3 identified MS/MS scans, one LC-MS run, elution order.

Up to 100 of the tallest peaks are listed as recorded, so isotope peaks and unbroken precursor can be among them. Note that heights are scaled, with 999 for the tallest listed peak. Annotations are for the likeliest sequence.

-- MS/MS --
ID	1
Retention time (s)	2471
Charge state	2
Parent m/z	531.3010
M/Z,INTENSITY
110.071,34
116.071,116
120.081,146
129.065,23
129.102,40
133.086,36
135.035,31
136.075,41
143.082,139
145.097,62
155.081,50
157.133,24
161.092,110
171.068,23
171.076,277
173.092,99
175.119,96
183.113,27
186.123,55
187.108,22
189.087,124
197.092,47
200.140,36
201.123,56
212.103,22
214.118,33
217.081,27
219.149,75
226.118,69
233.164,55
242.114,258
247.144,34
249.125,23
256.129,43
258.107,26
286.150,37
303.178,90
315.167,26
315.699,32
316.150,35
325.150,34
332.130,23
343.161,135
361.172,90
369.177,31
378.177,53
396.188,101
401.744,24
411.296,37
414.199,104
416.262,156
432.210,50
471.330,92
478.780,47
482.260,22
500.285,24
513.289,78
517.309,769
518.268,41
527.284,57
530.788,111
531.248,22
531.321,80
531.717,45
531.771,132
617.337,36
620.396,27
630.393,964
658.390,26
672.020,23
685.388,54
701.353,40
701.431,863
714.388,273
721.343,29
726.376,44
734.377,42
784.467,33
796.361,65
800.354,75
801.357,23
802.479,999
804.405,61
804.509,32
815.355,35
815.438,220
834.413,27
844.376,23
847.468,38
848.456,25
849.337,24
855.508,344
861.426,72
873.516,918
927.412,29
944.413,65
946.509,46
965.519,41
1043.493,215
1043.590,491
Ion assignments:
175.12 → y1
303.18 → y2
416.26 → y3
517.31 → y4
630.39 → y5
315.70 → y5^2
701.43 → y6
802.48 → y7
401.74 → y7^2
873.52 → y8
189.09 → b2
361.17 → b4
432.21 → b5
286.15 → y2-NH3
500.29 → y4-NH3
784.47 → y7-H2O
855.51 → y8-H2O
478.78 → y9-H2O^2
171.08 → b2-H2O
242.11 → b3-H2O
343.16 → b4-H2O
414.20 → b5-H2O
527.28 → b6-H2O
161.09 → a2
145.10 → TA-CO internal
155.08 → TA-H2O internal
173.09 → TA internal
Hits:
1. STATAITIQR	99%
Another precursor seems to contribute: FVTPVTNQR (2+, m/z 531.29): b2 247.14, y4 518.27, y5 617.34, y6 714.39, y7 815.44

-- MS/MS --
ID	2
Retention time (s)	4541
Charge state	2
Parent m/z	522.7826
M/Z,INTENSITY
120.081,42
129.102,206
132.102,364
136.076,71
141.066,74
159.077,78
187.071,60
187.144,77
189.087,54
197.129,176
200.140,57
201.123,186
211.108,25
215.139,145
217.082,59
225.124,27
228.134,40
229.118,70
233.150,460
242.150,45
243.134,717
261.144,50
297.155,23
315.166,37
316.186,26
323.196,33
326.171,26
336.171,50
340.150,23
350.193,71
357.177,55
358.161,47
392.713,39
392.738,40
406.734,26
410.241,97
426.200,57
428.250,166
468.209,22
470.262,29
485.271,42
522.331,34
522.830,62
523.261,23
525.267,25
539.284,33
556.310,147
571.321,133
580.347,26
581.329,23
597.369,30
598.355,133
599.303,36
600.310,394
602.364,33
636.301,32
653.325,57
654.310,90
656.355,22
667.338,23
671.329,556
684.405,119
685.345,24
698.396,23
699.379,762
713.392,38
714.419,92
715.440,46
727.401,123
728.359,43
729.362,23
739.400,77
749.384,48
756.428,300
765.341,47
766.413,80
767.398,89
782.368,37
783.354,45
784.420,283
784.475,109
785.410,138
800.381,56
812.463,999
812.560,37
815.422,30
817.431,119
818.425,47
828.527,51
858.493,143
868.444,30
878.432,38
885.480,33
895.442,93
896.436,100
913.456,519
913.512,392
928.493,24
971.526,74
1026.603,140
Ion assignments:
132.10 → y1
261.14 → y2
858.49 → y7
187.07 → b2
315.17 → b3
428.25 → b4
556.31 → b5
671.33 → b6
336.17 → b6^2
784.42 → b7
392.71 → b7^2
913.46 → b8
243.13 → y2-H2O
599.30 → y5-H2O
485.27 → y8-H2O^2
297.16 → b3-H2O
410.24 → b4-H2O
539.28 → b5-NH3
653.33 → b6-H2O
654.31 → b6-NH3
766.41 → b7-H2O
767.40 → b7-NH3
896.44 → b8-NH3
159.08 → a2
756.43 → a7
340.15 → DLE-H2O internal
357.18 → LQD internal
358.16 → DLE internal
470.26 → LQDL internal
Hits:
1. GEKLQDLEL	99%

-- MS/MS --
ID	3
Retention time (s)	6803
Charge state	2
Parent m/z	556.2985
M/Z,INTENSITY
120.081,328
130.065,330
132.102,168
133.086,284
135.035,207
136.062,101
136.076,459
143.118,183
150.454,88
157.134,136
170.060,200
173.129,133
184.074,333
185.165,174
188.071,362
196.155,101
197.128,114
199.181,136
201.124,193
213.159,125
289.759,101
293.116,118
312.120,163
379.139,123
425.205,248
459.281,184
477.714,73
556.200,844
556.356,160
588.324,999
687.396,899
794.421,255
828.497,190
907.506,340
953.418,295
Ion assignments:
588.32 → y4
687.40 → y5
312.12 → b3
425.21 → b4
794.42 → b7
907.51 → b8
Hits:
1. [Gln->pyro-Glu]-QEALVNRLW	99%

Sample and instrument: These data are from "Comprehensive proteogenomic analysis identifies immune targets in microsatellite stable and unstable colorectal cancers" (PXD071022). The sample was sourced from Homo sapiens. The sample: material: primary tumor tissue (colon); clinical group: colorectal adenocarcinoma; extract: HLA class I peptides (W6/32 immunoprecipitation). The workflow contained no protease digestion step. Tandem mass spectra were obtained on Orbitrap Ascend.